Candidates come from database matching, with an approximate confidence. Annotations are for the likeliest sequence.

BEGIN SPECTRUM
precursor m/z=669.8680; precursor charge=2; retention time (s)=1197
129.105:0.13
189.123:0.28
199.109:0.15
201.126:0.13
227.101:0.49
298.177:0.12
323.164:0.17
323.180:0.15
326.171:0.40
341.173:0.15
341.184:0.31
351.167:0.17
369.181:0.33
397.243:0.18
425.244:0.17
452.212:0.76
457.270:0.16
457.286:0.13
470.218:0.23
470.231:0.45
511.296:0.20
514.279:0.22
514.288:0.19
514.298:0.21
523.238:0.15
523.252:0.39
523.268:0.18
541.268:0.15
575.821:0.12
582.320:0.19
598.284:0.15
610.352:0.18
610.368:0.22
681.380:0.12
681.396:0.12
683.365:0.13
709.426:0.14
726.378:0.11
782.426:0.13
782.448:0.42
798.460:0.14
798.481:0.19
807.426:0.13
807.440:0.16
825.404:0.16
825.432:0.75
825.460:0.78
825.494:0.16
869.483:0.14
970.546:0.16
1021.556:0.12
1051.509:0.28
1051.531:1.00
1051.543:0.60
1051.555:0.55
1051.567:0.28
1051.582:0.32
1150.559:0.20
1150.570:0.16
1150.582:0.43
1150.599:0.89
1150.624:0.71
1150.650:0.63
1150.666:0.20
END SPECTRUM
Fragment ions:
189.123 y2 +VA
514.288 y5 +PEV
798.481 y8 +GKV
970.546 y10 +TA
369.181 b4
470.231 b5 +T
541.268 b6 +A
598.284 b7 +G
726.378 b8 +K
825.460 b9 +V
1051.543 b11 +PE
1150.599 b12 +V
351.167 b4-18
452.212 b5-18
523.252 b6-18
807.440 b9-18
341.184 a4
326.171 internal-VPE
Candidates:
1. [-17.0265]-QASVTAGKVPEVVA 0.99
Modified residues: cyclisation to pyroglutamate on the N-terminus
Chemical formula: C59H99N15O20
Theoretical neutral mass: 1337.7191 Da
Backbone bonds with an ion: 8 of 13
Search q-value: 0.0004
Protein match: TNFAIP3-interacting protein 1 (TNIP1, Q15025)
Location: 282-295
Taxon: Homo sapiens

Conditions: Taxonomy: Homo sapiens. Conditions of this sample: run type: fraction series; strain: IHW09090; material: HLA-homozygous B lymphoblastoid cells; medium: RPMI with 15% fetal bovine serum and sodium pyruvate; extract: HLA-DQ-bound peptides (SPVL3 antibody affinity eluate); fraction: RP-HPLC fraction 20. Was there a digestion step? No, the peptides were measured without protease treatment. Note that the instrument was TripleTOF 5600.